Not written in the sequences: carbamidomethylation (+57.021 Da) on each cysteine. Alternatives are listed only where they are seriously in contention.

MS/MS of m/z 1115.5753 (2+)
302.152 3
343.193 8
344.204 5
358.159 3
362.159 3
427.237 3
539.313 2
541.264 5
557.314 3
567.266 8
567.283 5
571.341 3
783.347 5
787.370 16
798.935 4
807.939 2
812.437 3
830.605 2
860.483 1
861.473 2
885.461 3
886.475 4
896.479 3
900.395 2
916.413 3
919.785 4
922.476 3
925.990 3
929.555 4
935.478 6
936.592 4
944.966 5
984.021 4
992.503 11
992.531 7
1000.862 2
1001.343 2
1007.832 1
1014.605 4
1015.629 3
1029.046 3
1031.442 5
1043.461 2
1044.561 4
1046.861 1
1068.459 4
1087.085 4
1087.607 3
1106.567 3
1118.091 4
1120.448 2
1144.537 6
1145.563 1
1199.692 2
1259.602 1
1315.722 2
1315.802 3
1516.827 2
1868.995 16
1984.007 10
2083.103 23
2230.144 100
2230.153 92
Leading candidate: AMVHQPPVLILDEPTAGVDVE [0.99]
Modifications: none; Calculated monoisotopic mass: 2229.1351 Da; Explained intensity: 48%; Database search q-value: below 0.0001; Observed mass: 2229.136 Da; Cleavage: one end was not made by the enzyme; Residues whose order the peaks leave open: A1-V3, H4-Q5, P6-I10, P14-G17
Peak labels:
  362.159 y3
  787.370 y8
  916.413 y9
  1031.442 y10
  1144.537 y11
  302.152 b3
  567.266 b5
  1199.692 b11
  885.461 b17(2+)
  1868.995 b18
  1984.007 b19
  992.503 b19(2+)
  2083.103 b20
  812.437 b15-H2O(2+)
  925.990 b18-H2O(2+)
  1106.567 parent-H2O(2+)
  2230.144 parent
  358.159 internal LDE

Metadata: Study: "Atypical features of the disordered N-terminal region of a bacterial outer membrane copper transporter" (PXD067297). The analysed material came from Caulobacter vibrioides NA1000. Sample details: strain: NA1000; medium: PYE. Digestion enzyme: trypsin. Acquisition instrument: timsTOF Pro.